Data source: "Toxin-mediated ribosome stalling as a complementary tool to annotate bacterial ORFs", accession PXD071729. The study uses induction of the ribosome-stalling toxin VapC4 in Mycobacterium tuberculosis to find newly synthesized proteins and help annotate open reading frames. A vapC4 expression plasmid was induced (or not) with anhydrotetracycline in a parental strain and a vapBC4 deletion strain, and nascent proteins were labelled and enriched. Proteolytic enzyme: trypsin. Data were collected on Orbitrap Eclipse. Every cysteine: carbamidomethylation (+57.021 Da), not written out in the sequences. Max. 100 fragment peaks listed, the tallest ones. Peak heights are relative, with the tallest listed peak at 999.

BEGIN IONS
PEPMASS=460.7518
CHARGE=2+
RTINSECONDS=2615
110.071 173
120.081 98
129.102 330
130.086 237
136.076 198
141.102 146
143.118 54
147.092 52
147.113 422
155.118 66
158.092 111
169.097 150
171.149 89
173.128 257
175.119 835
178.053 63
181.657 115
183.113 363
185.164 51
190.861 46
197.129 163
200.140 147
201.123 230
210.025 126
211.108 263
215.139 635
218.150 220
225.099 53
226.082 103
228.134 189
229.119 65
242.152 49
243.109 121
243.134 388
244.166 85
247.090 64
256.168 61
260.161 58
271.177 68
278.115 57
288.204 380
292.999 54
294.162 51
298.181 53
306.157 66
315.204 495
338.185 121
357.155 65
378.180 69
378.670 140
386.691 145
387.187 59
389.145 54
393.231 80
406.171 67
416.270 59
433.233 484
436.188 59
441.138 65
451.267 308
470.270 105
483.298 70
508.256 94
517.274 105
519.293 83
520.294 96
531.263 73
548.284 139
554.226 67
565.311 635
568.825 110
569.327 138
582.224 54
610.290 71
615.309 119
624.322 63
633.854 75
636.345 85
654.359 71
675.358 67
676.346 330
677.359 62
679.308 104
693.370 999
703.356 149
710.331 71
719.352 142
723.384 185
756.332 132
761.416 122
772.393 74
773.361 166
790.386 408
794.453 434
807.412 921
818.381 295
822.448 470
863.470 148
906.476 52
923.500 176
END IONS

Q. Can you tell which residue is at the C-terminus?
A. R, arginine.

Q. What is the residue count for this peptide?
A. Residues: 7.

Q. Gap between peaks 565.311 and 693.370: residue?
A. A gap of 128.059 fits glutamine (Q), residue mass 128.059.

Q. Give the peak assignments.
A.
175.119  y1 +R
288.204  y2 +L
451.267  y3 +Y
565.311  y4 +N
693.370  y5 +Q
807.412  y6 +N
228.134  b2 +LN
158.092  y1-17
271.177  y2-17
548.284  y4-17
676.346  y5-17
790.386  y6-17
211.108  b2-17
338.185  b3-18
200.140  a2
357.155  NQN internal
406.171  QNY internal
136.076  immonium Y

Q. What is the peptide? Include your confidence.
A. LNQNYLR
Estimated probability: 99%